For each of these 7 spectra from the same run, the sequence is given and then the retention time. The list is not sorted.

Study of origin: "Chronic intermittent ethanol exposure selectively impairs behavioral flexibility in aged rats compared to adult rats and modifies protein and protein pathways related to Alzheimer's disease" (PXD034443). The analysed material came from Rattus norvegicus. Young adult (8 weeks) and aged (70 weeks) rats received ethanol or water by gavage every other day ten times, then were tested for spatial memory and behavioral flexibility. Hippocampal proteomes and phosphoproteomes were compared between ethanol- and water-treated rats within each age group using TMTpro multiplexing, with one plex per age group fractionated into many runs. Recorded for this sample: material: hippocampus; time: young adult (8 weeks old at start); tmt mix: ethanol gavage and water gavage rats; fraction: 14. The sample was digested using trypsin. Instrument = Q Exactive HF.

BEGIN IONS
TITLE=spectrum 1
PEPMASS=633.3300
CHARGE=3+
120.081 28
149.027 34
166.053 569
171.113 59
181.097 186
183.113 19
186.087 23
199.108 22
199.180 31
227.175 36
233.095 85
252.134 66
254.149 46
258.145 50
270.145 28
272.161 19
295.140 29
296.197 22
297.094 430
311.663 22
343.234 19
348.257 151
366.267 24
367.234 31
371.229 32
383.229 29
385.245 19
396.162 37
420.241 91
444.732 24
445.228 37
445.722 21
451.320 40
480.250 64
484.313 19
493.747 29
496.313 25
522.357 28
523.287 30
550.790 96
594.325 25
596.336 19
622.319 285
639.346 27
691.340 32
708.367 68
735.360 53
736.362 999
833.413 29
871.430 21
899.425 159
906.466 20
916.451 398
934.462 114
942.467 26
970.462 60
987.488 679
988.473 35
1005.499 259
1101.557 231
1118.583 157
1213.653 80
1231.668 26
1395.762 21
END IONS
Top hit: (tmtpro)-DMANPTALLLSAVMM(ox), 98%
Peaks accounted for:
b4: 736.362
b7-H2O: 987.488
y1: 166.053
y2: 297.094
b6-H2O: 916.451
b3: 622.319
b7: 1005.499
b8-NH3: 1101.557
int(PT-H2O): 181.097
b8: 1118.583
b6: 934.462
b1: 420.241
y2-CH4SO: 233.095
b9-H2O: 1213.653
a4: 708.367
int(PTA-H2O): 252.134
int(AV): 171.113
int(SAV): 258.145
int(LSA-H2O): 254.149
y3: 396.162
int(LL): 227.175
b7-NH3: 988.473
int(LSAV): 371.229
int(LL-CO): 199.180
a2: 523.287
int(PTAL): 383.229
b5: 833.413
int(PTA): 270.145
b9: 1231.668
a3: 594.325
int(PTALL): 496.313
int(AN): 186.087
int(PT): 199.108
a6: 906.466
int(LSA): 272.161
int(LLSA): 385.245
tR = 107.8 min

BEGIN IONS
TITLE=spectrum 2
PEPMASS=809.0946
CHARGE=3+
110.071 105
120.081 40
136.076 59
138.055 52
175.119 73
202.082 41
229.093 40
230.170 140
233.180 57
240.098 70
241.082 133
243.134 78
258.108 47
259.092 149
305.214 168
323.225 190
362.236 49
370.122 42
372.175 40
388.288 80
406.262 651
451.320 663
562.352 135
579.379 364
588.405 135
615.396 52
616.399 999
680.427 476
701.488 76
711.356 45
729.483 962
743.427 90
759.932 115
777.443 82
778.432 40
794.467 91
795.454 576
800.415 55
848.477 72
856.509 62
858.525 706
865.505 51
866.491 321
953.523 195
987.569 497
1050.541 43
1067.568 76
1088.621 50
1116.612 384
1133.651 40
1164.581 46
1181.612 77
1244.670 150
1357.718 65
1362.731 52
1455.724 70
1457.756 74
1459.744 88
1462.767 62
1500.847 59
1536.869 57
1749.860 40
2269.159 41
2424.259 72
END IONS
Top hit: (tmtpro)-TPIIEEEQNNSAN(deam)TQK(tmtpro), 98%
Peaks accounted for:
b3: 616.399
b4: 729.483
b5: 858.525
y1: 451.320
b1: 406.262
y4: 795.454
b6: 987.569
y3: 680.427
b7: 1116.612
y2: 579.379
y5: 866.491
y6: 953.523
cleaved tag: 305.214
b8: 1244.670
int(EE): 259.092
a3: 588.405
y2-NH3: 562.352
int(EE-H2O): 241.082
y4-H2O: 777.443
int(IE): 243.134
y8: 1181.612
y7: 1067.568
a4: 701.488
y5-H2O: 848.477
b10-NH3: 1455.724
int(EQ-H2O): 240.098
a7: 1088.621
int(EQ): 258.108
y8-NH3: 1164.581
int(PIIEEE): 711.356
y7-NH3: 1050.541
int(NS): 202.082
y4-NH3: 778.432
int(IEE): 372.175
int(NN): 229.093
tR = 52.6 min

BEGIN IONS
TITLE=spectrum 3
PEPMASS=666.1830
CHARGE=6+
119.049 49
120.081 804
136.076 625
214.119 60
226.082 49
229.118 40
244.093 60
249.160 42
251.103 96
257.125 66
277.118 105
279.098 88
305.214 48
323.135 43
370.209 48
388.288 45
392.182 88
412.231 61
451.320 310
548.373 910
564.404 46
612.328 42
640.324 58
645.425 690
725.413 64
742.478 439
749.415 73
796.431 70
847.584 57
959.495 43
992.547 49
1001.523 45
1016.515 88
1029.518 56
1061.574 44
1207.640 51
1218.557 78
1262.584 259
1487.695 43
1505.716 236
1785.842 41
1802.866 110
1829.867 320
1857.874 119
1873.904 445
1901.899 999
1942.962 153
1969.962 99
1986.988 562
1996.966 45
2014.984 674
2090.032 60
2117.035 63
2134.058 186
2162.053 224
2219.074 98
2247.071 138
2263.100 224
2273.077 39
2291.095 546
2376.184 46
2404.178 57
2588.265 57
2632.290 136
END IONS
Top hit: TPGRPLSSYGMDSRPPMAIFELLDYIVNEPPPK(tmtpro), 99%
Peaks accounted for:
b18: 1901.899
y2: 548.373
imm(F): 120.081
y3: 645.425
b19: 2014.984
imm(Y): 136.076
a19: 1986.988
b21: 2291.095
a18: 1873.904
y4: 742.478
y1: 451.320
b12: 1262.584
b14: 1505.716
a21: 2263.100
b20: 2162.053
a20: 2134.058
b24: 2632.290
int(FE): 277.118
int(SY): 251.103
int(LDY): 392.182
int(DY): 279.098
b10: 1016.515
b8: 796.431
b4: 412.231
int(VN): 214.119
int(NE): 244.093
b22: 2404.178
int(NE-H2O): 226.082
cleaved tag: 305.214
a22: 2376.184
b19-H2O: 1996.966
b9: 959.495
b14-H2O: 1487.695
int(LD): 229.118
b21-H2O: 2273.077
tR = 102.6 min

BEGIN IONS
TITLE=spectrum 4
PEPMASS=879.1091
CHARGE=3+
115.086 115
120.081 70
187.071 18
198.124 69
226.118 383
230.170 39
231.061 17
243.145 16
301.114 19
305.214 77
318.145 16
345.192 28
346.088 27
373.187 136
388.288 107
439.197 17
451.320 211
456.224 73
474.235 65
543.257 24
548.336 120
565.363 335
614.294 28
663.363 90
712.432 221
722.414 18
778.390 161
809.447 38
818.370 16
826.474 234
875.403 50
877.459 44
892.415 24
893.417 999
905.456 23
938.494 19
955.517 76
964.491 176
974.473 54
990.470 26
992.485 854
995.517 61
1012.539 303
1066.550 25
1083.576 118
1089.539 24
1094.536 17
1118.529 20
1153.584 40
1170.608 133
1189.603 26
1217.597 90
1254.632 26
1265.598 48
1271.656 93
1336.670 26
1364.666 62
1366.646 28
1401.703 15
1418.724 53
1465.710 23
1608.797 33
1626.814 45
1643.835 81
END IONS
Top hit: DK(tmtpro)DDDVPQFTSAGENFNK(tmtpro), 98%
Peaks accounted for:
b5: 893.417
b6: 992.485
int(PQ): 226.118
y2: 565.363
y6: 1012.539
y4: 826.474
y3: 712.432
y1: 451.320
a6: 964.491
b4: 778.390
int(PQF): 373.187
y8: 1170.608
b2: 548.336
y7: 1083.576
y9: 1271.656
b8: 1217.597
b3: 663.363
y12: 1643.835
cleaved tag: 305.214
y5: 955.517
imm(F): 120.081
int(PQ-CO): 198.124
int(PQFT): 474.235
b9: 1364.666
y6-NH3: 995.517
b6-H2O: 974.473
y10: 1418.724
b5-H2O: 875.403
y12-NH3: 1626.814
y8-NH3: 1153.584
y4-NH3: 809.447
int(DDD): 346.088
a9: 1336.670
y9-NH3: 1254.632
a8: 1189.603
y7-NH3: 1066.550
b7: 1089.539
b10: 1465.710
y5-NH3: 938.494
int(GEN): 301.114
int(GE): 187.071
int(DD): 231.061
y10-NH3: 1401.703
tR = 61.3 min

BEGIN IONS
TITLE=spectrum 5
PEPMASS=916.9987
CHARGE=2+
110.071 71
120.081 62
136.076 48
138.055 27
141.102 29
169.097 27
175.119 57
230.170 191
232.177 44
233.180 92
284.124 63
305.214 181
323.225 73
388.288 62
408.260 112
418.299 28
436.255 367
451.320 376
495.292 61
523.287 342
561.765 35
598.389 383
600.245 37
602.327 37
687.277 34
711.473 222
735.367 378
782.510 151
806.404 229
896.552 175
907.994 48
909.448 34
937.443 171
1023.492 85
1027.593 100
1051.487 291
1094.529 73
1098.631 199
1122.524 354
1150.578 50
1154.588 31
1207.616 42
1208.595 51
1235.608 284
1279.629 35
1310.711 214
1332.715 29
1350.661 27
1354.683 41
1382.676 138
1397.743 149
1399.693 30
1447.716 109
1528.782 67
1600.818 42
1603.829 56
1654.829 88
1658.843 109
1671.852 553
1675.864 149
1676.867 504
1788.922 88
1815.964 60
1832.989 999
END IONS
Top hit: (tmtpro)-MSPDAMNALFK(tmtpro), 99%
Peaks accounted for:
prec: 1832.989
y2: 598.389
b4: 735.367
y1: 451.320
b1: 436.255
b8: 1122.524
b2: 523.287
b7: 1051.487
b9: 1235.608
b5: 806.404
y3: 711.473
y9: 1310.711
y7: 1098.631
cleaved tag: 305.214
y5: 896.552
b6: 937.443
y4: 782.510
y10: 1397.743
b10: 1382.676
a1: 408.260
y6: 1027.593
a7: 1023.492
a8: 1094.529
int(PDA): 284.124
imm(F): 120.081
a2: 495.292
prec-H2O 2+: 907.994
a9: 1207.616
a10: 1354.683
int(PDAMNA): 600.245
b3-H2O: 602.327
a6: 909.448
tR = 83.6 min

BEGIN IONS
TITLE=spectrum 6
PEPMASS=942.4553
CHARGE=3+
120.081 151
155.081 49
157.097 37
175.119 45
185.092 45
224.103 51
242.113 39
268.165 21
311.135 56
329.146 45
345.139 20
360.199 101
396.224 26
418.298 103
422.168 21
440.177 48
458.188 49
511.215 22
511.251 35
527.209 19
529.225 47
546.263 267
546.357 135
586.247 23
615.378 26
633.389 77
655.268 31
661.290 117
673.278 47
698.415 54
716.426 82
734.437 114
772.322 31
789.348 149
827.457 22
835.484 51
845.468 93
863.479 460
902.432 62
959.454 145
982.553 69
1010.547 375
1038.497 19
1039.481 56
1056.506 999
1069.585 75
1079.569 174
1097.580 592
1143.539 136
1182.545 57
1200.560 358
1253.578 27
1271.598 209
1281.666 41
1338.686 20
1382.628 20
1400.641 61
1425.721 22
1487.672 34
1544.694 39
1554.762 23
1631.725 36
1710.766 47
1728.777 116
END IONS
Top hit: (tmtpro)-LQSTEFSPSGSEAGSPGLQN(deam)GEGQR, 99%
Peaks accounted for:
y10: 1056.506
b7: 1097.580
b5: 863.479
b6: 1010.547
y12: 1200.560
y5: 546.263
y13: 1271.598
b7-H2O: 1079.569
imm(F): 120.081
y7: 789.348
y9: 959.454
y11: 1143.539
b2: 546.357
y6: 661.290
y18: 1728.777
b4: 734.437
b1: 418.298
y3: 360.199
b5-H2O: 845.468
b4-H2O: 716.426
b3: 633.389
a7: 1069.585
a6: 982.553
y8: 902.432
y14: 1400.641
y12-H2O: 1182.545
y10-NH3: 1039.481
a5: 835.484
int(PSG-H2O): 224.103
int(PSGSE): 458.188
int(PG): 155.081
int(PSGSEA): 529.225
y18-H2O: 1710.766
int(SPSG): 329.146
y1: 175.119
int(SP): 185.092
b9: 1281.666
y16: 1544.694
int(PSG): 242.113
int(SP-CO): 157.097
y17: 1631.725
int(PGLQN(deam)): 511.251
y15: 1487.672
y7-NH3: 772.322
y13-H2O: 1253.578
b3-H2O: 615.378
int(PGLQ): 396.224
b12: 1554.762
b11: 1425.721
int(PGL): 268.165
b10: 1338.686
int(GSEA): 345.139
y14-H2O: 1382.628
y10-H2O: 1038.497
tR = 58.9 min

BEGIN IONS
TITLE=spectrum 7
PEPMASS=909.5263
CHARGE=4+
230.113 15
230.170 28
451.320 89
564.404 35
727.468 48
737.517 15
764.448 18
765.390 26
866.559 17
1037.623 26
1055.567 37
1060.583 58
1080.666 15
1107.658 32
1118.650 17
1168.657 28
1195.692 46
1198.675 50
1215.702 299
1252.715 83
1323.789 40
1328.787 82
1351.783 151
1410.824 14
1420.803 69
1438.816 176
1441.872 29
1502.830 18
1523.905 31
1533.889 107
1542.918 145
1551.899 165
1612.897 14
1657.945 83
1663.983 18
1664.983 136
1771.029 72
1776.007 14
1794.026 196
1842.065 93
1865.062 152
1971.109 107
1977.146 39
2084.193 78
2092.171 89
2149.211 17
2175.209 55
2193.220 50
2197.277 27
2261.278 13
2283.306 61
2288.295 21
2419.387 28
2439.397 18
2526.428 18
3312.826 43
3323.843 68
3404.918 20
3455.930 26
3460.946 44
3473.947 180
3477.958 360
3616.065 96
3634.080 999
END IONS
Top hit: (tmtpro)-K(tmtpro)EGNASGVSLLEALDTILPPTRPTDK(tmtpro), 99%
Peaks accounted for:
y8: 1215.702
b12: 1794.026
b9: 1438.816
b10: 1551.899
b13: 1865.062
b8: 1351.783
y11: 1542.918
b11: 1664.983
y15: 1971.109
b10-H2O: 1533.889
y14: 1842.065
y1: 451.320
b7: 1252.715
y12: 1657.945
y9: 1328.787
y16: 2084.193
y13: 1771.029
b9-H2O: 1420.803
y8-NH3: 1198.675
b6: 1195.692
a8: 1323.789
a10: 1523.905
y10: 1441.872
y17: 2197.277
b4: 1037.623
y4: 764.448
y7: 1118.650
b2: 866.559
b1: 737.517
b12-H2O: 1776.007
a9: 1410.824
tR = 91.7 min